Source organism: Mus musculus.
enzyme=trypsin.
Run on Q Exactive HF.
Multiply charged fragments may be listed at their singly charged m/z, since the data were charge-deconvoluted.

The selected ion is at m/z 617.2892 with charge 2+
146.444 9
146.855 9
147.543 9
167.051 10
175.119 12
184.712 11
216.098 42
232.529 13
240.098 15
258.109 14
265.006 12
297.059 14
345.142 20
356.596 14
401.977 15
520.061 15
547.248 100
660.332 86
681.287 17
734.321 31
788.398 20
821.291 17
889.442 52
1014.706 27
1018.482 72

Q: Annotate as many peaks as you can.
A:
  175.119 y(1)
  547.248 y(5)
  660.332 y(6)
  788.398 y(7)
  889.442 y(8)
  1018.482 y(9)
  216.098 b(2)
  345.142 b(3)
  240.098 internal QE-18
  258.109 internal QE

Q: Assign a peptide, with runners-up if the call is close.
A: SQETQLGAEDR (very strong)

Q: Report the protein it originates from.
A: Endonuclease 8-like 1 (Neil1, Q8K4Q6), residues 300 to 310.

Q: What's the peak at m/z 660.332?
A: The signal at m/z 660.332 is annotated y(6): the last 6 residues (LGAEDR), charge 1+.